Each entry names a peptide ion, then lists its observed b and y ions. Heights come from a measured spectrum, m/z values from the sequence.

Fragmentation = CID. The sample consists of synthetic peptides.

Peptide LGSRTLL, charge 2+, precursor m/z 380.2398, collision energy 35
132.102 = 26 y1
171.113 = 23 b2
207.627 = 1 b4++
245.186 = 11 y2
258.145 = 4 b3
258.150 = 4 b5++
295.187 = 2 y5++
314.692 = 34 b6++
323.698 = 5 y6++
346.234 = 4 y3
414.246 = 11 b4
502.335 = 7 y4
515.294 = 20 b5
589.367 = 74 y5
628.378 = 100 b6
646.388 = 89 y6

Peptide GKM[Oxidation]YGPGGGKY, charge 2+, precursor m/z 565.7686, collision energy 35
182.081 = 9 y1
186.124 = 47 b2
241.124 = 1 y5++
277.126 = 1 b5++
289.650 = 1 y6++
310.176 = 10 y2
318.161 = 1 y7++
333.159 = 17 b3
354.163 = 1 b7++
367.198 = 11 y3
382.673 = 1 b8++
411.184 = 3 b9++
424.219 = 12 y4
473.210 = 8 y9++
475.232 = 88 b10++
481.241 = 18 y5
496.222 = 55 b4
537.258 = 13 y10++
553.244 = 45 b5
578.293 = 52 y6
635.315 = 87 y7
650.297 = 4 b6
707.318 = 14 b7
764.340 = 29 b8
798.378 = 94 y8
821.361 = 38 b9
945.413 = 100 y9
949.456 = 17 b10

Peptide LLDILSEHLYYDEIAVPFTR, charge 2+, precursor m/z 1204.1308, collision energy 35
342.202 = 2 b3
423.235 = 1 y3
455.286 = 3 b4
520.288 = 100 y4
568.370 = 2 b5
599.329 = 1 b10++
619.356 = 14 y5
655.403 = 1 b6
687.340 = 1 y11++
690.393 = 23 y6
738.374 = 1 b12++
784.445 = 3 b7
802.896 = 1 b13++
803.477 = 17 y7
812.412 = 4 y13++
859.438 = 1 b14++
876.933 = 2 y14++
894.956 = 3 b15++
920.449 = 1 y15++
921.504 = 30 b8
932.520 = 44 y8
944.491 = 1 b16++
1034.588 = 47 b9
1047.547 = 22 y9
1066.551 = 1 b18++
1117.075 = 1 b19++
1147.589 = 2 y19++
1197.651 = 1 b10
1210.610 = 25 y10
1360.715 = 13 b11
1373.674 = 71 y11
1475.742 = 24 b12
1486.758 = 36 y12
1604.784 = 11 b13
1623.817 = 36 y13
1717.868 = 15 b14
1752.859 = 8 y14
1788.905 = 17 b15
1839.891 = 14 y15
1887.974 = 54 b16
1952.975 = 4 y16
1985.027 = 1 b17

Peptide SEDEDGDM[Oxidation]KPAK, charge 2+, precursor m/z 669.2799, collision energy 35
217.082 = 13 b2
218.150 = 2 y2
315.203 = 41 y3
332.109 = 20 b3
353.184 = 1 y6++
381.694 = 5 y7++
439.208 = 8 y8++
443.298 = 15 y4
461.151 = 7 b4
503.729 = 37 y9++
512.182 = 3 b9++
561.243 = 100 y10++
576.178 = 34 b5
590.333 = 81 y5
596.227 = 2 b11++
625.764 = 33 y11++
705.360 = 12 y6
748.227 = 40 b7
762.381 = 96 y7
877.408 = 55 y8
895.262 = 23 b8
1006.451 = 21 y9
1023.357 = 16 b9
1120.410 = 1 b10
1121.478 = 30 y10
1191.447 = 14 b11
1250.521 = 1 y11